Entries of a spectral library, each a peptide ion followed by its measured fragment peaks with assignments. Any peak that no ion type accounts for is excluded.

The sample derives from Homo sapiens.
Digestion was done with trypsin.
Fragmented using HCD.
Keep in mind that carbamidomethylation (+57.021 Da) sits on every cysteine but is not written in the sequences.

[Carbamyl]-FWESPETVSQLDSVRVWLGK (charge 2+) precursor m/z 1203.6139
- 204.134 = 70 y2
- 317.220 = 85 y3
- 377.161 = 113 b2
- 503.299 = 116 y4
- 506.205 = 343 b3
- 758.463 = 105 y6
- 898.499 = 94 y16-H2O(2+)
- 907.490 = 518 y16(2+)
- 944.573 = 437 y8
- 951.020 = 252 y17(2+)
- 951.518 = 365 y17(2+)+i
- 1059.594 = 272 y9
- 1108.567 = 398 y19(2+)
- 1172.677 = 106 y10
- 1195.097 = 452 p-NH3(2+)
- 1387.783 = 697 y12
- 1587.900 = 124 y14
- 1813.984 = 999 y16
- 1900.994 = 338 y17
Confidence in the match: 99%

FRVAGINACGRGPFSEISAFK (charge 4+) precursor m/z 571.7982
- 201.124 = 43 internal-IS
- 287.150 = 100 b2-NH3
- 294.181 = 326 y2
- 365.219 = 139 y3
- 379.721 = 85 b7(2+)
- 415.238 = 118 b8(2+)
- 452.251 = 465 y4
- 474.282 = 139 b4
- 503.309 = 87 a5
- 531.305 = 999 b5
- 565.337 = 304 y5
- 616.397 = 531 a6
- 621.812 = 135 b12-NH3(2+)
- 644.390 = 674 b6
- 648.341 = 360 y12(2+)
- 677.355 = 104 y6-NH3
- 694.374 = 144 y6
- 719.849 = 47 y13-NH3(2+)
- 728.357 = 541 y13(2+)
- 758.434 = 423 b7
- 763.876 = 521 y14(2+)
- 781.414 = 225 y7
- 786.901 = 44 b15-H2O(2+)
- 787.407 = 64 b15-H2O(2+)+i
- 812.380 = 73 y15-NH3(2+)
- 820.897 = 274 y15(2+)
- 829.461 = 105 b8
- 851.908 = 115 b16-NH3(2+)
Confidence in the match: 99%

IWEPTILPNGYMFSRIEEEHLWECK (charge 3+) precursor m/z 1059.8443
- 272.175 = 292 a2
- 294.181 = 130 internal-PTI-H2O
- 300.171 = 458 b2
- 307.145 = 100 y2
- 312.191 = 158 internal-PTI
- 316.129 = 98 internal-WE
- 418.175 = 23 y3-H2O
- 425.276 = 119 internal-PTIL
- 429.212 = 141 b3
- 436.187 = 59 y3
- 622.263 = 196 y4
- 722.386 = 52 b6-H2O
- 735.349 = 66 y5
- 740.395 = 46 b6
- 872.408 = 91 y6
- 917.108 = 55 y22(3+)
- 1001.456 = 49 y7
- 1130.507 = 17 y8
- 1154.525 = 117 y18-NH3(2+)
- 1163.025 = 578 y18(2+)
- 1163.527 = 925 y18(2+)+i
- 1210.577 = 22 y19-H2O(2+)
- 1219.573 = 247 y19(2+)
- 1220.070 = 405 y19(2+)+i
- 1222.093 = 47 b20(2+)
- 1267.623 = 21 b11-NH3
- 1276.102 = 91 y20(2+)
- 1326.629 = 63 y21(2+)
- 1366.158 = 47 y22-H2O(2+)
- 1366.661 = 107 y22-NH3(2+)
- 1375.169 = 367 y22(2+)
- 1375.662 = 999 y22(2+)+i
- 1431.173 = 146 y23-NH3(2+)
- 1439.677 = 64 y23(2+)
- 1440.183 = 145 y23(2+)+i
- 2325.017 = 63 y18
Confidence in the match: 99%